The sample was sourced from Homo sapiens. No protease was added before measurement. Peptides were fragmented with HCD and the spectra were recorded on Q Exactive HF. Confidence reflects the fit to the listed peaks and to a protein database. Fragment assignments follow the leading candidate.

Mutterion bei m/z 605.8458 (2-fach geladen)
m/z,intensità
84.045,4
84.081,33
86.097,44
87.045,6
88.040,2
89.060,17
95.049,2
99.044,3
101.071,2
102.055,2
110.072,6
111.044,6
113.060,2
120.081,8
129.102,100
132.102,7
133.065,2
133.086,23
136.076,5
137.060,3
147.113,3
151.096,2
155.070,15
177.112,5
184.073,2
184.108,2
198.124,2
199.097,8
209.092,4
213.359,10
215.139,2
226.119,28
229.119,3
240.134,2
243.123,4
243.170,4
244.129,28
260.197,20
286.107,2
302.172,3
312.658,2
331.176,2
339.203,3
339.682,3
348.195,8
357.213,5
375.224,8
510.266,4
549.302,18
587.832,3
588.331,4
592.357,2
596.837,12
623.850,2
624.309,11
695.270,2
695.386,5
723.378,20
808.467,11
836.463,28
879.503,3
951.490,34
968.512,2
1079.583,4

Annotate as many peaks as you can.
132.102 is y1 +L, 260.197 is y2 +K, 375.224 is y3 +D, 510.266 is b4, 624.309 is b5 +N, 312.658 is b5++, 723.378 is b6 +V, 836.463 is b7 +I, 951.490 is b8 +D, 1079.583 is b9 +K, 243.170 is y2-NH3, 357.213 is y3-H2O, 84.045 is a1, 695.386 is a6, 808.467 is a7, 596.837 is p-H2O++, 84.081 is imm(K-NH3), 86.097 is imm(L/I), 88.040 is imm(D), 101.071 is imm(Q), 102.055 is imm(E)

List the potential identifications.
* [Gln->pyro-Glu]-QELRNVIDKL	0.99

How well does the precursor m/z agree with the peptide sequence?
The calculated m/z comes out at 605.8431, for an error of +4.4 ppm.

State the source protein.
Calcium homeostasis endoplasmic reticulum protein (CHERP, Q8IWX8), residues 10 to 19.